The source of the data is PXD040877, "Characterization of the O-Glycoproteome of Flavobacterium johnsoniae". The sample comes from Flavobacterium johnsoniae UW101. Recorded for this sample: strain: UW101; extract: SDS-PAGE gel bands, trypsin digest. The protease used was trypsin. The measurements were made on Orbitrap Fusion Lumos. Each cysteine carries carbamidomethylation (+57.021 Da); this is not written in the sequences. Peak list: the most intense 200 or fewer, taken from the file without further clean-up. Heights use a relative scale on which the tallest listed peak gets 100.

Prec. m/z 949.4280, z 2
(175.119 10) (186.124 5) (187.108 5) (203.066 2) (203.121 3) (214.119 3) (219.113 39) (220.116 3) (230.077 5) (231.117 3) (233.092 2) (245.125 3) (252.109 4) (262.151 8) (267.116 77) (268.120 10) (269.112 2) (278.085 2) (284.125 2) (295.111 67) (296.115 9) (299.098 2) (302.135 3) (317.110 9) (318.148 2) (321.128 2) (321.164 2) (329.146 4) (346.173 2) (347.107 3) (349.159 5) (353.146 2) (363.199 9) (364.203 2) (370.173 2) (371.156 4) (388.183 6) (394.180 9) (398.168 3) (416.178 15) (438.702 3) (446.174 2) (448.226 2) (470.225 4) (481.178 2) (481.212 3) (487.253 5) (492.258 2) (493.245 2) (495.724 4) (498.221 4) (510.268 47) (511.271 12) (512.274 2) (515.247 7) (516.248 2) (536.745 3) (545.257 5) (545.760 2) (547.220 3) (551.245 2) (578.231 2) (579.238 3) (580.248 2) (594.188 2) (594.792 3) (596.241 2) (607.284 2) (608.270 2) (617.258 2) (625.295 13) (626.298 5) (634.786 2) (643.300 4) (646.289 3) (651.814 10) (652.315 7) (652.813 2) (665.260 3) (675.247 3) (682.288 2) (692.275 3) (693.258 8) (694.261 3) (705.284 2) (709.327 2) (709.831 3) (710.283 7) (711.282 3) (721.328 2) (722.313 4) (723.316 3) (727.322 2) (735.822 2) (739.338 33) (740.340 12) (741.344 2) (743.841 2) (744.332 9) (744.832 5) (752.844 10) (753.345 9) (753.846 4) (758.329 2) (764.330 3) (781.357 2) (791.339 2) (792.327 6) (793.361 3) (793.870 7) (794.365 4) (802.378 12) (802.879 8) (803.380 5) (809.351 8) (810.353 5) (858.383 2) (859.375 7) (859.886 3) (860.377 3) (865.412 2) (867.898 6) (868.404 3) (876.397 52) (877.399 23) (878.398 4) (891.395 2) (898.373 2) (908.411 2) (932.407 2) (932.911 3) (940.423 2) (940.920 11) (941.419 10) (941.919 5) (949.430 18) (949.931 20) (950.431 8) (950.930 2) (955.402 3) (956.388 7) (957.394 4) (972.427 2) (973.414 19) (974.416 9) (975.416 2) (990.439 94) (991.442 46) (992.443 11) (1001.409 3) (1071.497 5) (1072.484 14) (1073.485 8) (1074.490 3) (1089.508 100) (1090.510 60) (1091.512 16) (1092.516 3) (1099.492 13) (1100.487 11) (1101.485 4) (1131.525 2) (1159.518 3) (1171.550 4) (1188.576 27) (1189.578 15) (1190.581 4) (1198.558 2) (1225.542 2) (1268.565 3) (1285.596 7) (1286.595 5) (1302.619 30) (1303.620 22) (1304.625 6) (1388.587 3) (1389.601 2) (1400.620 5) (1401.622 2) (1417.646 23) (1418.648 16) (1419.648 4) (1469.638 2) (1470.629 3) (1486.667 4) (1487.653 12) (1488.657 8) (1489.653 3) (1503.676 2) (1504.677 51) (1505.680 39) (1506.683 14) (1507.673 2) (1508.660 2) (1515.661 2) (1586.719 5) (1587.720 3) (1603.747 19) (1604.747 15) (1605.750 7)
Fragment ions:
175.119	y1 +R
262.151	y2 +S
363.199	y3 +T
510.268	y4 +F
625.295	y5 +D
739.338	y6 +N
876.397	y7 +H
990.439	y8 +N
495.724	y8²⁺
1089.508	y9 +V
545.257	y9²⁺
1188.576	y10 +V
594.792	y10²⁺
1302.619	y11 +N
651.814	y11²⁺
1417.646	y12 +N(deam)
709.327	y12²⁺
1504.677	y13 +S
752.844	y13²⁺
1603.747	y14 +V
802.378	y14²⁺
867.898	y15²⁺ +M
295.111	b2 +YM
394.180	b3 +V
481.212	b4 +S
596.241	b5 +N(deam)
710.283	b6 +N
809.351	b7 +V
908.411	b8 +V
1159.518	b10 +NH
1388.587	b12 +ND
245.125	y2-NH3
346.173	y3-NH3
492.258	y4-H2O
493.245	y4-NH3
607.284	y5-H2O
608.270	y5-NH3
721.328	y6-H2O
722.313	y6-NH3
858.383	y7-H2O
859.375	y7-NH3
972.427	y8-H2O
973.414	y8-NH3
1071.497	y9-H2O
1072.484	y9-NH3
536.745	y9-NH3²⁺
1171.550	y10-NH3
1285.596	y11-NH3
643.300	y11-NH3²⁺
1400.620	y12-NH3
1486.667	y13-H2O
1487.653	y13-NH3
743.841	y13-H2O²⁺
744.332	y13-NH3²⁺
1586.719	y14-NH3
793.870	y14-NH3²⁺
578.231	b5-H2O
692.275	b6-H2O
693.258	b6-NH3
791.339	b7-H2O
792.327	b7-NH3
891.395	b8-NH3
267.116	a2
682.288	a6
781.357	a7
1131.525	a10
940.423	precursor-H2O²⁺
940.920	precursor-NH3²⁺
949.430	precursor²⁺
186.124	internal-NV-CO
187.108	internal-VS
203.066	internal-SN(deam)
203.121	internal-MV-CO
214.119	internal-NV
230.077	internal-N(deam)N
231.117	internal-MV
252.109	internal-NH
284.125	internal-VSN(deam)-H2O
299.098	internal-SN(deam)N-H2O
302.135	internal-VSN(deam)
317.110	internal-SN(deam)N
318.148	internal-MVS
329.146	internal-N(deam)NV
416.178	internal-VSN(deam)N
481.178	internal-NHND
268.120	a2 isotope
296.115	b2 isotope
364.203	y3 isotope
511.271	y4 isotope
512.274	y4 2nd isotope
545.760	y9²⁺ isotope
626.298	y5 isotope
652.315	y11²⁺ isotope
652.813	y11²⁺ 2nd isotope
694.261	b6-NH3 isotope
709.831	y12²⁺ isotope
711.282	b6 isotope
723.316	y6-NH3 isotope
740.340	y6 isotope
741.344	y6 2nd isotope
744.832	y13-NH3²⁺ isotope
753.345	y13²⁺ isotope
753.846	y13²⁺ 2nd isotope
794.365	y14-NH3²⁺ isotope
802.879	y14²⁺ isotope
803.380	y14²⁺ 2nd isotope
810.353	b7 isotope
860.377	y7-NH3 isotope
868.404	y15²⁺ isotope
877.399	y7 isotope
878.398	y7 2nd isotope
941.419	precursor-NH3²⁺ isotope
941.919	precursor-NH3²⁺ 2nd isotope
949.931	precursor²⁺ isotope
950.431	precursor²⁺ 2nd isotope
950.930	precursor²⁺ 3rd isotope
974.416	y8-NH3 isotope
975.416	y8-NH3 2nd isotope
991.442	y8 isotope
992.443	y8 2nd isotope
1073.485	y9-NH3 isotope
1074.490	y9-NH3 2nd isotope
1090.510	y9 isotope
1091.512	y9 2nd isotope
1092.516	y9 3rd isotope
1189.578	y10 isotope
1190.581	y10 2nd isotope
1286.595	y11-NH3 isotope
1303.620	y11 isotope
1304.625	y11 2nd isotope
1389.601	b12 isotope
1401.622	y12-NH3 isotope
1418.648	y12 isotope
1419.648	y12 2nd isotope
1488.657	y13-NH3 isotope
1489.653	y13-NH3 2nd isotope
1505.680	y13 isotope
1506.683	y13 2nd isotope
1587.720	y14-NH3 isotope
1604.747	y14 isotope
1605.750	y14 2nd isotope
Proposed sequence: YMVSN(deam)NVVNHNDFTSR (0.99)
Mods: deamidation on N5 | Calculated mass: 1896.8425 Da | Precursor mass error: -0.5 ppm | Intensity explained: 87% | Protein match: Allergen V5/Tpx-1 family protein (Fjoh_4541, A5FB75)